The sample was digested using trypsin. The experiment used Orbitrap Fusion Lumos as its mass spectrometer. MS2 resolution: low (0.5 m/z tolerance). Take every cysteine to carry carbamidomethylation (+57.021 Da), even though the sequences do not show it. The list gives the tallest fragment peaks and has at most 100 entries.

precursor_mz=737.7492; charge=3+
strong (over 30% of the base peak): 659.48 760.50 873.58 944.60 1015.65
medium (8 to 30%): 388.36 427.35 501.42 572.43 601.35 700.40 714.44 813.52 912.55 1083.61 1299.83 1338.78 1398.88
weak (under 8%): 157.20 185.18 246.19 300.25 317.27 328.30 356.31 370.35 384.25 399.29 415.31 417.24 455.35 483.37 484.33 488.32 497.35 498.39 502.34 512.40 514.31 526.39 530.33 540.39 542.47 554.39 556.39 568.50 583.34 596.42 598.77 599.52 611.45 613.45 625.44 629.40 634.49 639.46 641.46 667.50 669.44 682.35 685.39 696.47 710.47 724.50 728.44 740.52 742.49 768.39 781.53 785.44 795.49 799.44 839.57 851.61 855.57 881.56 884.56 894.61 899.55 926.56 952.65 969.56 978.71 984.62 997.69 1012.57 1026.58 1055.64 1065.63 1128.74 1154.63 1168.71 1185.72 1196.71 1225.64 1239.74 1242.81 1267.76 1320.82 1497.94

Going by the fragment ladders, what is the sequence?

The precursor ion at m/z 737.7492 carries charge 3+, so its neutral mass is 2210.226 Da.

y fragments, read from the C-terminus, starting with one water and one proton (19.018):
y2 246.19: +227.17 = possibly A + R, or K/Q + V, or L/I + N
y3 317.27: +71.08 = A
y4 388.36: +71.09 = A
y5 501.42: +113.06 = L/I
y6 572.43: +71.01 = A
y7 659.48: +87.05 = S
y8 760.50: +101.02 = T
y9 873.58: +113.08 = L/I
y10 944.60: +71.02 = A
y11 1015.65: +71.05 = A
y12 1128.74: +113.09 = L/I
y13 1185.72: +56.98 = G
y14 1242.81: +57.09 = G
y15 1299.83: +57.02 = G
y16 1398.88: +99.05 = V
y17 1497.94: +99.06 = V
Gap from the last y ion to MH+: 713.29 = residues left unassigned

b ladder, starting at 1.007 for a proton, read from the N-terminus:
b2 185.18: +184.17 = possibly A + L/I, or P + S
b 601.35: +416.17 = residues left unassigned
b 714.44: +113.09 = L/I
b 813.52: +99.08 = V
b 912.55: +99.03 = V
b 969.56: +57.01 = G
b 1026.58: +57.02 = G
b 1083.61: +57.03 = G
b 1196.71: +113.10 = L/I
b 1267.76: +71.05 = A
b 1338.78: +71.02 = A

The steps fix <184.17><416.17>LVVGGGLAALTSALAA<227.17>, where a mass stands for residues that they leave open. L = Leu or Ile.

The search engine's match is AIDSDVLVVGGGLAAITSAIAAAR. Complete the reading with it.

Gap 184.17 -> AI (184.121)
Gap 416.17 -> DSDV (416.154)
Gap 227.17 -> AR (227.138)
Its calculated mass is 2210.227 Da, and the precursor gives 2210.226.

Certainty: very strong, 99%
Peak labels: 185.18: b2, 246.19: y2, 317.27: y3, 388.36: y4, 483.37: y5-H2O, 501.42: y5, 554.39: y6-H2O, 572.43: y6, 583.34: b6-H2O, 601.35: b6, 634.49: b14 2+, 659.48: y7, 696.47: b7-H2O, 700.40: y16 2+, 714.44: b7, 742.49: y8-H2O, 760.50: y8, 795.49: b8-H2O, 813.52: b8, 873.58: y9, 912.55: b9, 926.56: y10-H2O, 944.60: y10, 969.56: b10, 997.69: y11-H2O, 1015.65: y11, 1026.58: b11, 1065.63: b12-H2O, 1083.61: b12, 1128.74: y12, 1185.72: y13, 1196.71: b13, 1242.81: y14, 1267.76: b14, 1299.83: y15, 1320.82: b15-H2O, 1338.78: b15, 1398.88: y16, 1497.94: y17